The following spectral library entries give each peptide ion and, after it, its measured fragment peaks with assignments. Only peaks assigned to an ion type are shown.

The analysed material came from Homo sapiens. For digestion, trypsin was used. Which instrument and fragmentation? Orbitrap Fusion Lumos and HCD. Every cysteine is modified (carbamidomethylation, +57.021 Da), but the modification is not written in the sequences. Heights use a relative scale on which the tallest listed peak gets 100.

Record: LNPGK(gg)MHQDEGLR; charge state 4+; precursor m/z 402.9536
158.092 21 y1-NH3+
175.119 81 y1+
200.139 23 a2+
211.108 50 b2-NH3+
228.134 56 b2+
269.108 21 internal MH
288.203 22 y2+
345.225 88 y3+
350.176 26 y6-H2O++
427.710 39 y7++
456.257 31 y4-H2O+
461.227 32 y11+++
474.268 91 y4+
589.295 100 y5+
614.300 53 y9++
642.809 33 y10++
665.320 19 internal PGK(gg)MH
699.343 19 y6-H2O+
700.331 38 y6-NH3+
717.353 98 y6+
854.412 70 y7+
985.454 47 y8+
Posterior probability: 99%

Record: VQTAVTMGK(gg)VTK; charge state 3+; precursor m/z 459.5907
129.102 38 y1-H2O+
130.086 13 y1-NH3+
145.097 27 internal TA-CO
147.113 23 y1+
173.092 44 internal TA
173.128 21 internal VT-CO
201.123 13 internal VT
211.107 28 b2-NH3+
228.134 45 b2+
230.153 15 y2-H2O+
248.159 21 y2+
272.161 17 internal TAV
329.182 13 b3+
347.229 31 y3+
382.209 22 b4-H2O+
399.236 21 internal GK(gg)V
400.222 25 b4+
430.734 14 y7-H2O++
589.368 36 y4+
646.388 100 y5+
777.430 54 y6+
878.479 70 y7+
977.537 17 y8+
Posterior probability: 99%

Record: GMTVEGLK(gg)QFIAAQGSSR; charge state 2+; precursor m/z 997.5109
290.117 23 b3+
534.267 26 y5+
605.305 37 y6+
676.339 94 y7+
930.465 29 b8+
936.498 62 y9+
1064.547 100 y10+
1306.682 76 y11+
1476.791 82 y13+
1605.851 60 y14+
Posterior probability: 99%